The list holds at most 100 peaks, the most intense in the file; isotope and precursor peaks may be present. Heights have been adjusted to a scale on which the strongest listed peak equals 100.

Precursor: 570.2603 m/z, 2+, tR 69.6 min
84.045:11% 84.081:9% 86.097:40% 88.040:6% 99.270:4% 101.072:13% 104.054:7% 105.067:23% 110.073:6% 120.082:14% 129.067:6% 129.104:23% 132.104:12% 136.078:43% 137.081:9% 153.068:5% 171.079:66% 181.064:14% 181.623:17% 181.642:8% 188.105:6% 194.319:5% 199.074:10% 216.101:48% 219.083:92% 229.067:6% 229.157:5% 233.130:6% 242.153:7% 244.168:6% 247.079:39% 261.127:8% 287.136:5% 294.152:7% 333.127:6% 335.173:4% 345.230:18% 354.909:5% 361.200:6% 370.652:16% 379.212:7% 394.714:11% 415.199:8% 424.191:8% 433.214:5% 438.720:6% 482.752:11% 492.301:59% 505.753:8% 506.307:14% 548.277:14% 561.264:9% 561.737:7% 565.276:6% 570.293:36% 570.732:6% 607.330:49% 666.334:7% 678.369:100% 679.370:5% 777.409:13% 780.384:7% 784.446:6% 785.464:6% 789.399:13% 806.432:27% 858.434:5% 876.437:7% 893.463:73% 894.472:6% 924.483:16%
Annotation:
immonium Q-NH3	84.045
immonium L/I	86.097
a1+	88.040
immonium Q	101.072
immonium M	104.054
immonium F	120.082
y1+	132.104
int SQ-CO	188.105
int SQ	216.101
a2+	219.083
b2-H2O+	229.067
b2+	247.079
y3+	345.230
y7-H2O++	394.714
y8-NH3++	438.720
y4+	492.301
precursor-H2O++	561.264
y5+	607.330
y6+	678.369
y6+ M+1	679.370
y7-NH3+	789.399
y7+	806.432
y8-NH3+	876.437
y8+	893.463
y8+ M+1	894.472
Matches: {"DMSQADFGRL": "99%"}
Theoretical neutral mass: 1138.5077 Da
Matched intensity: 56%
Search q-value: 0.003
Precursor neutral mass: 1138.506 Da
Peptide ends: one end was not made by the enzyme

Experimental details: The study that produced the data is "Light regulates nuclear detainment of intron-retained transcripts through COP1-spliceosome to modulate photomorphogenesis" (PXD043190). This one is from Arabidopsis thaliana. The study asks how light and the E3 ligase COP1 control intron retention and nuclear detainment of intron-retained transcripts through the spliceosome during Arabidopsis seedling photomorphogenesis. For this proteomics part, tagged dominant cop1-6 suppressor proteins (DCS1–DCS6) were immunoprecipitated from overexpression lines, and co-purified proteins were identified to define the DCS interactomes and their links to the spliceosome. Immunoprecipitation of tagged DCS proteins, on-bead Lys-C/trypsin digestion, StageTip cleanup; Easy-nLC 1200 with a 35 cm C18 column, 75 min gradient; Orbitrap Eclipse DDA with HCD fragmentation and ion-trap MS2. Sample conditions: genotype: DCS1 overexpression (YFP tag); treatment: immunoprecipitation bait DCS1 (YFP tag). For digestion, trypsin was used. Fragmentation mode: HCD.